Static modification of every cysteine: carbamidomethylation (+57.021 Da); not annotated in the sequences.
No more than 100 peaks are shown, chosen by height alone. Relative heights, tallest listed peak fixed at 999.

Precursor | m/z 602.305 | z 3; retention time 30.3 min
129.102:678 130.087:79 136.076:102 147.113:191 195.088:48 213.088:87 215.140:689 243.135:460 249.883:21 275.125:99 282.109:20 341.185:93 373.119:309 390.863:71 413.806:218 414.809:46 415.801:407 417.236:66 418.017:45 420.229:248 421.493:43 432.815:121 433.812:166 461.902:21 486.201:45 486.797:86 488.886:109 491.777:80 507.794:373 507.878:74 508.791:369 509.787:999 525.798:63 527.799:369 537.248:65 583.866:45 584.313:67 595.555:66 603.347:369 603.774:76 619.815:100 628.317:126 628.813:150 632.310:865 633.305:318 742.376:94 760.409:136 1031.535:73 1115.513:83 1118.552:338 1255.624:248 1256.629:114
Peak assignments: 147.11 = y1 +K; 420.23 = y3 +CI; 632.31 = y5 +PD; 760.41 = y6 +K; 1031.54 = y9 +EAA; 1118.55 = y10 +S; 1255.62 = y11 +H; 628.32 = y11^2; 243.14 = b2 +IE; 129.10 = y1-18; 130.09 = y1-17; 215.14 = a2; 341.19 = internal KPD; 373.12 = internal PDC; 486.20 = internal PDCI; 628.81 = y11^2 13C; 1256.63 = y11 13C
Call: IELGHHSEAAKPDCIK
Assignment confidence: confident, 99%
Modified residues: only the fixed ones
Molecular formula: C77H125N23O25S
Calculated monoisotopic mass: 1803.8938 Da
Cleavages seen: 8 of 15
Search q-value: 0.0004
Precursor neutral mass: 1803.893 Da

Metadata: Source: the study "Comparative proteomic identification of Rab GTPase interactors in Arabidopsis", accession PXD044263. The sample comes from Arabidopsis thaliana. Sample conditions: strain: Col-0; material: roots; treatment: naphthyl acetic acid; dose: 5 µM; time: 3 days after treatment (17 days growth); medium: 0.3x Murashige and Skoog, 1% sucrose, liquid; extract: anti-GFP co-immunoprecipitation of crosslinked microsomes. Enzyme used for proteolysis: trypsin. The mass spectrometer was Q Exactive.